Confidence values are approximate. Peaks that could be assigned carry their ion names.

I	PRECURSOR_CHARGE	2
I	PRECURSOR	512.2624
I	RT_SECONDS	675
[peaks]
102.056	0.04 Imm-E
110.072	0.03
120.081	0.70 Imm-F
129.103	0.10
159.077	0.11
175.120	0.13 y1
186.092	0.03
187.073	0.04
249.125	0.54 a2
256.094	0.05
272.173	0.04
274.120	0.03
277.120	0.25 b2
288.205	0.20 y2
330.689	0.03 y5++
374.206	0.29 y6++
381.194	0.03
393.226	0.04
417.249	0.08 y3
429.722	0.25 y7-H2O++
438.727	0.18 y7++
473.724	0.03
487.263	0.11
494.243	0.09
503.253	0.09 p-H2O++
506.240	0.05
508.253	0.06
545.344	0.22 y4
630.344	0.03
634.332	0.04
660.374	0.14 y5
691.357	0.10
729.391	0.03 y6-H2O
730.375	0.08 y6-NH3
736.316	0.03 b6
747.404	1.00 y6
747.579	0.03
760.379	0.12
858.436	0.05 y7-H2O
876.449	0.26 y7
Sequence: FESDKELR
Confidence: 99%
Modified residues: none | Molecular formula: C44H70N12O16 | Bonds covered: 7 of 7 | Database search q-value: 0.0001 | Observed mass: 1022.510 Da

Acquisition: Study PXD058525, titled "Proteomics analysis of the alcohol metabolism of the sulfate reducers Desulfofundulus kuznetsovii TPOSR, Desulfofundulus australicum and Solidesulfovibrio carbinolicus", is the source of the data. Conditions of this sample: material: cells; genotype: wild type; treatment: electron donor: methanol; dose: 20 mM; medium: sulfate basal medium with cobalt and vitamin B12; time: mid-exponential phase. The protein sample was treated with trypsin for digestion. Precursors were fragmented using HCD; instrument: Orbitrap Exploris 480.